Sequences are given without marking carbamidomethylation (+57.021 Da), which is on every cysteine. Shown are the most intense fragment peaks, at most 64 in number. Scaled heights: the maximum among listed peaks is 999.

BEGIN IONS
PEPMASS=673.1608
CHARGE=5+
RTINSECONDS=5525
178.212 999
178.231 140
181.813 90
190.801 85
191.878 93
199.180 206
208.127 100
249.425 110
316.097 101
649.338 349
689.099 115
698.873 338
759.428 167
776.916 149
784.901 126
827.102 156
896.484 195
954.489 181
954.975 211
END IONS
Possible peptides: {"LIAEK[GG]VQAERPDTMLGVVCGALHVADVSLR": "about even"}
Identified fragments: 199.180 is a2 | 649.338 is y12^2 | 698.873 is y13^2 | 759.428 is y7 | 776.916 is y15^2 | 896.484 is y8

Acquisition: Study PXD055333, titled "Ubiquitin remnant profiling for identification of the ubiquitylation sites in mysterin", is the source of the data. Sample origin: Homo sapiens. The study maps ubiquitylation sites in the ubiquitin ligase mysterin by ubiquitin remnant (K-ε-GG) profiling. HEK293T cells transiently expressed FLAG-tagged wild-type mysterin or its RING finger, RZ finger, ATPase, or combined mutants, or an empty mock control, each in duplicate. Sample details: strain: HEK293T; material: cells; genotype: mysterin RZ finger mutant (H4509A) overexpression; extract: K-ε-GG ubiquitin remnant peptide enrichment. Digestion enzyme: trypsin. Mass spectrometer Orbitrap Fusion Lumos, fragmentation HCD.